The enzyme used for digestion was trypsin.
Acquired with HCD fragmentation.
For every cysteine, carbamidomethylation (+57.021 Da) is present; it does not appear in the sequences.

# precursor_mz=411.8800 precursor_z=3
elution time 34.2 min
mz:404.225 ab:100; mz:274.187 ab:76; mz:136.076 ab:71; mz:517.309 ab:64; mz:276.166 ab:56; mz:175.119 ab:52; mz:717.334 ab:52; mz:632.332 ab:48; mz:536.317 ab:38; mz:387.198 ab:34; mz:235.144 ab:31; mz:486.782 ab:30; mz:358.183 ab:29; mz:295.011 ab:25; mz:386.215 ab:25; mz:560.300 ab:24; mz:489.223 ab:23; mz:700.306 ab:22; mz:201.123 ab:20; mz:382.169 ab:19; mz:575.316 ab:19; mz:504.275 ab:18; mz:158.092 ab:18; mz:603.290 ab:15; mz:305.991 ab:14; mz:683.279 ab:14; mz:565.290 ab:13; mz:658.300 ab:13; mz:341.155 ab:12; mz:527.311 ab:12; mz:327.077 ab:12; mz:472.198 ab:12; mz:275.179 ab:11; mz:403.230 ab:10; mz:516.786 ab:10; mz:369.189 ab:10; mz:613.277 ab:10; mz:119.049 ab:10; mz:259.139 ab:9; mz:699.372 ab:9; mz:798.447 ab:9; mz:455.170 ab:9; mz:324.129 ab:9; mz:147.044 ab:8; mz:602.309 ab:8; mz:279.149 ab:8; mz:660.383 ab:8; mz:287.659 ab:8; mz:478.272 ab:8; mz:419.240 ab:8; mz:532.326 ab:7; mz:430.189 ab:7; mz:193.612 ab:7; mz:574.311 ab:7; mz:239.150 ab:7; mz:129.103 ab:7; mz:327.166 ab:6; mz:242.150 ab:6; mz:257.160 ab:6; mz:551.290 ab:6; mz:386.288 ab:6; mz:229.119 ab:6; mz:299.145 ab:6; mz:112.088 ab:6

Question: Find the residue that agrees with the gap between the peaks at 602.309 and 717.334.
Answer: The interval measures 115.025 and matches aspartate (D), residue mass 115.027.

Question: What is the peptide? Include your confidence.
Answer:
  NSRMIDIQTR [highly likely, 90%]

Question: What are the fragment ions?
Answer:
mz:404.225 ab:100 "y3"; mz:274.187 ab:76 "?"; mz:136.076 ab:71 "?"; mz:517.309 ab:64 "y4"; mz:276.166 ab:56 "y2"; mz:175.119 ab:52 "y1"; mz:717.334 ab:52 "b6"; mz:632.332 ab:48 "y5"; mz:536.317 ab:38 "?"; mz:387.198 ab:34 "y3-NH3"; mz:235.144 ab:31 "?"; mz:486.782 ab:30 "?"; mz:358.183 ab:29 "b3"; mz:295.011 ab:25 "?"; mz:386.215 ab:25 "y3-H2O"; mz:560.300 ab:24 "y9²⁺"; mz:489.223 ab:23 "b4"; mz:700.306 ab:22 "b6-NH3"; mz:201.123 ab:20 "int(ID-CO)"; mz:382.169 ab:19 "?"; mz:575.316 ab:19 "?"; mz:504.275 ab:18 "?"; mz:158.092 ab:18 "y1-NH3"; mz:603.290 ab:15 "?"; mz:305.991 ab:14 "?"; mz:683.279 ab:14 "?"; mz:565.290 ab:13 "?"; mz:658.300 ab:13 "?"; mz:341.155 ab:12 "b3-NH3"; mz:527.311 ab:12 "?"; mz:327.077 ab:12 "?"; mz:472.198 ab:12 "b4-NH3"; mz:275.179 ab:11 "?"; mz:403.230 ab:10 "?"; mz:516.786 ab:10 "y8²⁺"; mz:369.189 ab:10 "?"; mz:613.277 ab:10 "?"; mz:119.049 ab:10 "?"; mz:259.139 ab:9 "y2-NH3"; mz:699.372 ab:9 "?"; mz:798.447 ab:9 "?"; mz:455.170 ab:9 "?"; mz:324.129 ab:9 "?"; mz:147.044 ab:8 "?"; mz:602.309 ab:8 "b5"; mz:279.149 ab:8 "?"; mz:660.383 ab:8 "?"; mz:287.659 ab:8 "?"; mz:478.272 ab:8 "?"; mz:419.240 ab:8 "?"; mz:532.326 ab:7 "?"; mz:430.189 ab:7 "?"; mz:193.612 ab:7 "y3-H2O²⁺"; mz:574.311 ab:7 "a5"; mz:239.150 ab:7 "?"; mz:129.103 ab:7 "?"; mz:327.166 ab:6 "?"; mz:242.150 ab:6 "int(IQ)"; mz:257.160 ab:6 "?"; mz:551.290 ab:6 "y9-H2O²⁺"; mz:386.288 ab:6 "?"; mz:229.119 ab:6 "int(ID)"; mz:299.145 ab:6 "?"; mz:112.088 ab:6 "R-NH3 immonium"